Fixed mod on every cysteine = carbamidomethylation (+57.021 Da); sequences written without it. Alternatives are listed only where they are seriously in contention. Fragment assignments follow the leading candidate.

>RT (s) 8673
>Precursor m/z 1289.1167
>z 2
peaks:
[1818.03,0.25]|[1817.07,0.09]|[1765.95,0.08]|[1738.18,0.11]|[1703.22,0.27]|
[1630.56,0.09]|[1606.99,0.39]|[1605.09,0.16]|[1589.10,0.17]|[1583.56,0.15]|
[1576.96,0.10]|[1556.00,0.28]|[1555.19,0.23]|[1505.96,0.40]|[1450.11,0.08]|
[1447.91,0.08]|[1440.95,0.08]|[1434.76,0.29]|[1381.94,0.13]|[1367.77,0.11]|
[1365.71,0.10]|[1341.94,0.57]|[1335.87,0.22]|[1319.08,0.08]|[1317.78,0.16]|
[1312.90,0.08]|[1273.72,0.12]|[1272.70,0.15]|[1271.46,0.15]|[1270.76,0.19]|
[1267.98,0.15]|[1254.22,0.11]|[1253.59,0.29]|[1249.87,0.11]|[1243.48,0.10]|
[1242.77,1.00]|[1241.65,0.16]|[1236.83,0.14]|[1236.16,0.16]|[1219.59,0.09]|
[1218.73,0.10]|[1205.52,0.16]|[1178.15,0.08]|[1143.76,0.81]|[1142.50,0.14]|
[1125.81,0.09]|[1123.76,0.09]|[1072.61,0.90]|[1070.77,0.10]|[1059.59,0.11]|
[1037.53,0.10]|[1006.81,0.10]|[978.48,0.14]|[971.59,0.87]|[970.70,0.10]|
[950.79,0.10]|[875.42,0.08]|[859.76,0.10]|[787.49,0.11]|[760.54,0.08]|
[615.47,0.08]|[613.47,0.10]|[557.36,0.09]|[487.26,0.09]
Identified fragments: y9 971.59, y10 1072.61, y11 1143.76, y12 1242.77, y13 1341.94, y14 1440.95, y15 1556.00, y16 1703.22, y17 1818.03, b5 613.47, b6 760.54, b7 875.42, b10 1236.83, b11 1335.87, b12 1434.76, b13 1505.96, b14 1606.99, b10-H2O 1218.73, b11-H2O 1317.78, b14-H2O 1589.10
Candidate: IQQGWFDFDVVVATPDMMGEVGK[+8.0142]
Estimated probability: 90%
Also possible: none close
Modified residues: a heavy SILAC label on K23; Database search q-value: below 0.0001; From protein: Large ribosomal subunit protein uL1 (rplA, A6QEJ0); Residues: 104-126; Taxon: Staphylococcus aureus; Order not fixed by the main ion series: I1-W5, P15-K23

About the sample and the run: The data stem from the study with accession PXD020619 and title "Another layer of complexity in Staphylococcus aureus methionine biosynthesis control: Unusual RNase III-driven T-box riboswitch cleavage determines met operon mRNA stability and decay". The sample material stems from Staphylococcus aureus subsp. aureus str. Newman. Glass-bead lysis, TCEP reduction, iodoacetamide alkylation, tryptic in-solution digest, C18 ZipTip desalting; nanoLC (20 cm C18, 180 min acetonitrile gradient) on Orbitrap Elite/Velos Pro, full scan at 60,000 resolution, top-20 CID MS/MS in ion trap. The digest was prepared with trypsin. Peptides were fragmented with CID. Fragment masses are of low resolution, good to about 0.5 m/z.